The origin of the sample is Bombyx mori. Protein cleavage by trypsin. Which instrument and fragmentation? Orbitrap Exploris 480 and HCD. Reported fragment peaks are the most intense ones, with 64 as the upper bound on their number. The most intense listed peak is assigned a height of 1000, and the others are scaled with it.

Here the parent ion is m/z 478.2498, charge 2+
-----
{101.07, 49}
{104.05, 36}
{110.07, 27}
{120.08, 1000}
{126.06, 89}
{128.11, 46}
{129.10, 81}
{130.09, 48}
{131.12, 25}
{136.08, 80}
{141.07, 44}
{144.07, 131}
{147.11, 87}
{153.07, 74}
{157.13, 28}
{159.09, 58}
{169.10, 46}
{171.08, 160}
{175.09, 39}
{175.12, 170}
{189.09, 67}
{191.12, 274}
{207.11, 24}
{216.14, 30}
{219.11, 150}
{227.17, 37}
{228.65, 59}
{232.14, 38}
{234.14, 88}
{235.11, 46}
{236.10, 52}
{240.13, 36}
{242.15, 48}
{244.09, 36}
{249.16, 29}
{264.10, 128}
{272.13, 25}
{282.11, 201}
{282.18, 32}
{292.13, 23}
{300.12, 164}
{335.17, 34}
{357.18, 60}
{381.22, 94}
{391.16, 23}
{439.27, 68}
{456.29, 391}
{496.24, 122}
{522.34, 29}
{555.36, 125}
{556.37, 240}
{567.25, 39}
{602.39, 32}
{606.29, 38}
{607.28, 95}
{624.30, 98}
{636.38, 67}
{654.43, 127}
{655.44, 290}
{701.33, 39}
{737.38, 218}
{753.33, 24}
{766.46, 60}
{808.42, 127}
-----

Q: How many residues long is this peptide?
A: The peptide is 8 residues long.

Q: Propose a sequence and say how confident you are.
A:
1. FALQDFSK | near certain

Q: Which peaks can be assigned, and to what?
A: {"120.08": "immonium F", "191.12": "a(2)", "737.38": "y(6)", "219.11": "b(2)", "808.42": "y(7)", "496.24": "y(4)", "624.30": "y(5)", "607.28": "y(5)-NH3", "381.22": "y(3)", "234.14": "y(2)", "147.11": "y(1)", "129.10": "y(1)-H2O", "357.18": "internal-LQD", "101.07": "immonium Q", "130.09": "y(1)-NH3", "606.29": "y(5)-H2O", "216.14": "y(2)-H2O", "391.16": "internal-QDF"}

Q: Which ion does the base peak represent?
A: The peak at m/z 120.08 is immonium F: the immonium ion of phenylalanine.